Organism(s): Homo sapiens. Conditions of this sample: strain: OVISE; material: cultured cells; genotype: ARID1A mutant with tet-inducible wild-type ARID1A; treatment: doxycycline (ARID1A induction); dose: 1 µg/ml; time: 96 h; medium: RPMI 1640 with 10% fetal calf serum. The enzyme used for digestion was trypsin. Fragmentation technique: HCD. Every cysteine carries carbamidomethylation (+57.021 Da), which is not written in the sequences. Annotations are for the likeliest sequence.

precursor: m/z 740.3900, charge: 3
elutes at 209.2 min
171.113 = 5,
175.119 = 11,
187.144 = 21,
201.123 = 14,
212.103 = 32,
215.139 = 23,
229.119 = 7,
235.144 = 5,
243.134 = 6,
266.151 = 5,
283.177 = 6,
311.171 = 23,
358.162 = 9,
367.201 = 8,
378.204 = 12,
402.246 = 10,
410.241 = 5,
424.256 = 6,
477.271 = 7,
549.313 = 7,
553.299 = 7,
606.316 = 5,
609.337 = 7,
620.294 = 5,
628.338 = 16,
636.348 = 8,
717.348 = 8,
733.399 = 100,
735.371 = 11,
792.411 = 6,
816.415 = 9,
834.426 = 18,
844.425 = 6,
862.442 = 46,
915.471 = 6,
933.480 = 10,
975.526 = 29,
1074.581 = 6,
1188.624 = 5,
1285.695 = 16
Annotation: 175.119 is y1 +R, 402.246 is y4 +GLG, 549.313 is y5 +F, 636.348 is y6 +S, 733.399 is y7 +P, 367.201 is y7^2, 862.442 is y8 +E, 975.526 is y9 +I, 1074.581 is y10 +V, 1188.624 is y11 +N, 1285.695 is y12 +P, 215.139 is b2 +TL, 378.204 is b3 +Y, 477.271 is b4 +V, 606.316 is b5 +E, 834.426 is b7 +EV, 933.480 is b8 +V, 844.425 is y8-H2O, 717.348 is b6-H2O, 816.415 is b7-H2O, 915.471 is b8-H2O, 187.144 is a2, 171.113 is internal GL, 201.123 is internal VE-CO, 212.103 is internal PN, 229.119 is internal VE, 243.134 is internal IE, 311.171 is internal VPN, 358.162 is internal VEE, 410.241 is internal VVPN, 424.256 is internal PNVI, 553.299 is internal PNVIE
Matches:
#1 TLYVEEVVPNVIEPSFGLGR at M+1 (80%)
#2 TLYVEEVVPN(deam)VIEPSFGLGR (10%)
Protein: Glycine--tRNA ligase (GARS1, P41250) | Position in protein: 564-583